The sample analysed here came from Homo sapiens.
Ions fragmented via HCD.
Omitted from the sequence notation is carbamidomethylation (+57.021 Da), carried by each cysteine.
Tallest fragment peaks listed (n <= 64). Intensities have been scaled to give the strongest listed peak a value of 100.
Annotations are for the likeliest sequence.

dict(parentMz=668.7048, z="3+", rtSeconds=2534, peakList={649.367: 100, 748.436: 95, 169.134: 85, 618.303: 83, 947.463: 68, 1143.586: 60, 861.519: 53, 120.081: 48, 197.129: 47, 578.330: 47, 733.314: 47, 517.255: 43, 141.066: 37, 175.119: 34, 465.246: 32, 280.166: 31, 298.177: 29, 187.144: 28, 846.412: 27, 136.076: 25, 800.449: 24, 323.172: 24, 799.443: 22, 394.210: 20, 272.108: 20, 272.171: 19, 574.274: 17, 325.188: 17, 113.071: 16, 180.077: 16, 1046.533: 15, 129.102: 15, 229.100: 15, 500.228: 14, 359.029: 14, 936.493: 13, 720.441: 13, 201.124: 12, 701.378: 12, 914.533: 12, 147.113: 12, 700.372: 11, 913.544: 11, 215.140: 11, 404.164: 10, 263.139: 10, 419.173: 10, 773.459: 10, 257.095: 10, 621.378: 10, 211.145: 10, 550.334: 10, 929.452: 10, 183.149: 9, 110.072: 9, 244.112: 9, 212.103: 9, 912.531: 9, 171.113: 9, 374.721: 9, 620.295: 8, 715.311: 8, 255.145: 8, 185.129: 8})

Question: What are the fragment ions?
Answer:
y1 +R 175.119
y4 +PMN 517.255
y5 +T 618.303
y7 +LD 846.412
y8 +T 947.463
y9 +V 1046.533
y10 +P 1143.586
b4 323.172
b5 +A 394.210
b6 +A 465.246
b7 +I 578.330
b8 +A 649.367
b9 +V 748.436
b10 +L 861.519
y4-17 500.228
y8-18 929.452
a7 550.334
a9 720.441
internal PV-28 169.134
internal AV 171.113
internal LP-28 183.149
internal AI 185.129
internal TL-28 187.144
internal PV 197.129
internal VT 201.124
internal LP 211.145
internal TL 215.140
internal PM 229.100
internal PVT-18 280.166
internal PVT 298.177

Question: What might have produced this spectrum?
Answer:
* PPGAAAIAVLPVTLDTPMNR	0.99

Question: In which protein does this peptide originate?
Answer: Dihydropteridine reductase (QDPR, P09417), residues 172 to 191.